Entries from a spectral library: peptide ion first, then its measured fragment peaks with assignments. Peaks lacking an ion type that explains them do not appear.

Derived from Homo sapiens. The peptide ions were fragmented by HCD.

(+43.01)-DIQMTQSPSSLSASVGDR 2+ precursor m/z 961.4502
101.0714 26 imm Q
158.0926 12 y1-NH3
159.0400 7 b1
175.1191 73 y1
244.1296 14 a2
254.1136 18 b2-H2O
272.1238 94 b2
317.1462 7 internal-TQS
330.1401 14 y3-NH3
347.1673 20 y3
382.1725 7 b3-H2O
400.1819 46 b3
446.2349 14 y4
531.2243 7 b4
533.2662 25 y5
604.3038 13 y6
691.3381 34 y7
804.4194 15 y8
978.4819 14 y10
1057.5265 7 y11-H2O
1058.5145 15 y11-NH3
1075.5350 100 y11
1162.5710 57 y12
1273.6082 7 y13-NH3
1391.6780 26 y14
Match confidence: near certain, 99%